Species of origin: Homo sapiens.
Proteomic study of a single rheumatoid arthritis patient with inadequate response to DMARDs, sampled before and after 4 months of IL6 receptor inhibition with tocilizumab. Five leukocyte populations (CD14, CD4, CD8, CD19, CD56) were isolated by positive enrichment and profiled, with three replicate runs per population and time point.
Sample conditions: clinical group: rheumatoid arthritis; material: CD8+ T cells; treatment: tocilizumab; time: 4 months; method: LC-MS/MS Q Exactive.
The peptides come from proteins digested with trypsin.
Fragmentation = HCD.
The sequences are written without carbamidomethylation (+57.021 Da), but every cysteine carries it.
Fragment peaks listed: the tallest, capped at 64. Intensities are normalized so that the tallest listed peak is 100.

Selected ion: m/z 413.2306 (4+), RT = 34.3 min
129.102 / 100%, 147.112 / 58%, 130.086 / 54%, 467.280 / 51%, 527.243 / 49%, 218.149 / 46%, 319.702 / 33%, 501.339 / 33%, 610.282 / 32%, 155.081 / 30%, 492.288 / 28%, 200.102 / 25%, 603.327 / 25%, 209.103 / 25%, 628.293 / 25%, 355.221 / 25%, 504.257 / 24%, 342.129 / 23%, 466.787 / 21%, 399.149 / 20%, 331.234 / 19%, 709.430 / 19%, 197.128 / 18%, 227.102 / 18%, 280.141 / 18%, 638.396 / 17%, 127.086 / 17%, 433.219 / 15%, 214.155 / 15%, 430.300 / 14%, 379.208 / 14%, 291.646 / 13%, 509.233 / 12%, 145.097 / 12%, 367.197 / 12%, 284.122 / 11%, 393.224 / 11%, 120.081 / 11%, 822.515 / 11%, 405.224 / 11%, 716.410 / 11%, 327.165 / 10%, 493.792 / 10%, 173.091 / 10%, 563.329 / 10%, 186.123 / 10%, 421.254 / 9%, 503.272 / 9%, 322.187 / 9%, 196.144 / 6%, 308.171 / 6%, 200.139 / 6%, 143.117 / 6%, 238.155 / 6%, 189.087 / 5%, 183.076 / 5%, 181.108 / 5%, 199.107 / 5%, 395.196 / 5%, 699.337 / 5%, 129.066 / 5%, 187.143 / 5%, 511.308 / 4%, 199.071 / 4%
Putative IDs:
1. KGPEDTAQLAHAVLAK isolated at M+1, 90%
PTMs: none
Monoisotopic mass: 1647.8944 Da
Backbone bonds with an ion: 12 of 15
Measured neutral mass: 1648.893 Da (M+1 peak)
Order not shown by the fragments: K1-G2, P3-D5
Fragment ions: 127.086 (int(GP-CO)), 129.102 (y1-H2O), 130.086 (y1-NH3), 145.097 (int(TA-CO)), 147.112 (y1), 155.081 (int(GP)), 173.091 (int(TA)), 181.108 (int(AH-CO)), 186.123 (b2), 199.107 (int(PE-CO)), 200.102 (int(AQ)), 200.139 (y2-H2O), 209.103 (int(AH)), 218.149 (y2), 227.102 (int(PE)), 280.141 (int(AHA)), 284.122 (int(GPE)), 308.171 (int(HAV)), 319.702 (y6++), 322.187 (int(LAH)), 331.234 (y3), 342.129 (int(PED)), 355.221 (y7++), 379.208 (int(AHAV)), 393.224 (int(LAHA)), 395.196 (b4-NH3), 399.149 (int(GPED)), 421.254 (int(HAVL)), 430.300 (y4), 467.280 (y9-NH3++), 501.339 (y5), 509.233 (b5-H2O), 511.308 (y10++), 527.243 (b5), 610.282 (b6-H2O), 628.293 (b6), 638.396 (y6), 699.337 (b7), 709.430 (y7), 822.515 (y8)